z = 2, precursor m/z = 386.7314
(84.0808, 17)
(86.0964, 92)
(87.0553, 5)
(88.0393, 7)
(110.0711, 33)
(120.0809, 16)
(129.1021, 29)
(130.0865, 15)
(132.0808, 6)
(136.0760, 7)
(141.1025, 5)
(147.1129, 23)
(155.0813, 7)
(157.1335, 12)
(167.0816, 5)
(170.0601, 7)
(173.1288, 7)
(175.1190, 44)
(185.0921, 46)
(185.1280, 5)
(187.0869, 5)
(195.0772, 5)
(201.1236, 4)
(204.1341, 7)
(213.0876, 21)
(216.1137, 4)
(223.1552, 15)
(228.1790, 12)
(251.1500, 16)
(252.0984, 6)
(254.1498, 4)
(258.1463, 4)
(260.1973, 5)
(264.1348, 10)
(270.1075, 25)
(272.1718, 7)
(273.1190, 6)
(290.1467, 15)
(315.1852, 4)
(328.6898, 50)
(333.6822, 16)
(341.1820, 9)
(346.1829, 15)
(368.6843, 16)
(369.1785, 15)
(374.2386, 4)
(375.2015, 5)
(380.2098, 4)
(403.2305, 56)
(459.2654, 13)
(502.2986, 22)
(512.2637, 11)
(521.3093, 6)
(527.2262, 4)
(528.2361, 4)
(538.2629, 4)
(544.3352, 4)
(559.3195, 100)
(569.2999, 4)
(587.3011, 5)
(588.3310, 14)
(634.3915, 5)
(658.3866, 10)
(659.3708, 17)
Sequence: LAVDNIK
Probability correct: 0.70
Next best: LAELQAK (prob. 0.25)
Peak labels (top candidate): 84.0808 imm. K-NH3; 86.0964 imm. L/I; 87.0553 imm. N; 88.0393 imm. D; 129.1021 y1-H2O; 130.0865 y1-NH3; 147.1129 y1; 157.1335 a2; 185.1280 b2; 260.1973 y2; 374.2386 y3; 588.3310 y5; 659.3708 y6
Looks chimeric with: DPGVLDR, 2+, precursor 386.20. Ions: 175.1190 y1; 213.0876 b2; 270.1075 b3; 290.1467 y2; 369.1785 b4; 403.2305 y3; 502.2986 y4; 559.3195 y5

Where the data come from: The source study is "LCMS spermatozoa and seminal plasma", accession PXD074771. Sample organism: Equus caballus. Sample details: material: seminal plasma. Proteins were cut into peptides with trypsin. Spectra were recorded on Q Exactive HF using HCD fragmentation.